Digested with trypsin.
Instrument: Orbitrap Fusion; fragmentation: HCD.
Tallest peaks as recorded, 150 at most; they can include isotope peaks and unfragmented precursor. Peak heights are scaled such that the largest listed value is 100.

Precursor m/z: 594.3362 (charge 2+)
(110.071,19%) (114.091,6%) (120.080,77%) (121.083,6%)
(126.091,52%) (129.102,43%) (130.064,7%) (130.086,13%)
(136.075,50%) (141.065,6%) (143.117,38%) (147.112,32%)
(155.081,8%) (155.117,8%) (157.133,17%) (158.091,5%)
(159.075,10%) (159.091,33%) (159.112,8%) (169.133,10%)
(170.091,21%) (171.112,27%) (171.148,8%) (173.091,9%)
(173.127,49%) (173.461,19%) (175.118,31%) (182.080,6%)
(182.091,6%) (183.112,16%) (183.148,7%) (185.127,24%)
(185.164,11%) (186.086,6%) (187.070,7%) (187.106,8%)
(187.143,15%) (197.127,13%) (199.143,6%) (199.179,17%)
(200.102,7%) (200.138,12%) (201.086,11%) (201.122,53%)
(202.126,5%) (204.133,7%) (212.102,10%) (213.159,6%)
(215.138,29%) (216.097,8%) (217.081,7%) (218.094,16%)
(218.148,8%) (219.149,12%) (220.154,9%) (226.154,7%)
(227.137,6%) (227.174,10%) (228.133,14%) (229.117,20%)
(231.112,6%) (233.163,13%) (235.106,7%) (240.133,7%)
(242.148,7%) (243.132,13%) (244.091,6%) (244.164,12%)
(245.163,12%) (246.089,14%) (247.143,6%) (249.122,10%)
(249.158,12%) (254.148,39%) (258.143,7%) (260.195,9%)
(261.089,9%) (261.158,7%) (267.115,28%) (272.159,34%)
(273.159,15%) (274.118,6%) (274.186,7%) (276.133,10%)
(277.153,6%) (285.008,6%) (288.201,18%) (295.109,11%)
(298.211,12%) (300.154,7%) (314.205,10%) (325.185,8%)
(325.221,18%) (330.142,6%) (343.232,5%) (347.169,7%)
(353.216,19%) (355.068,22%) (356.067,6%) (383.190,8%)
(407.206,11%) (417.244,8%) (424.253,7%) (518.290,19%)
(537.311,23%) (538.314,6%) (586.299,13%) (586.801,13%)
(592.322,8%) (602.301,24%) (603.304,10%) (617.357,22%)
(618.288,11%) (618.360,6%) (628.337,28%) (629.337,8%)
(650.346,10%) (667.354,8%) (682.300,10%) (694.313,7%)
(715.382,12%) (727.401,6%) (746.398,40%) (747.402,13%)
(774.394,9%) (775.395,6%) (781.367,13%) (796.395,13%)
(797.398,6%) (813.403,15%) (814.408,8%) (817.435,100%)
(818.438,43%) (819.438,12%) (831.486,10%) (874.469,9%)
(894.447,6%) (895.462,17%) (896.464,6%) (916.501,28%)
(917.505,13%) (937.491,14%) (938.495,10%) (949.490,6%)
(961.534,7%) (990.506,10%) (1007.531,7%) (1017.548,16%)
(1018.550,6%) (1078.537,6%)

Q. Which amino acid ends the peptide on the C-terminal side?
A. R, that is, arginine.

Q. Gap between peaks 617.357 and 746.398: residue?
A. A gap of 129.041 fits glutamate (E), residue mass 129.043.

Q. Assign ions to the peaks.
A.
143.117  a2
158.091  y1-NH3
171.112  b2
175.118  y1
244.164  a3
254.148  b3-H2O
272.159  b3
273.159  b3 13C
288.201  y2
300.154  internal VAE
314.205  internal LTV
353.216  b4-H2O
417.244  y3
424.253  b5-H2O
518.290  y4
617.357  y5
618.360  y5 13C
746.398  y6
747.402  y6 13C
817.435  y7
818.438  y7 13C
819.438  y7 13C2
916.501  y8
917.505  y8 13C
1017.548  y9
1018.550  y9 13C

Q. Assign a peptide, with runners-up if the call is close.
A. GLTVAEVTELR [0.99]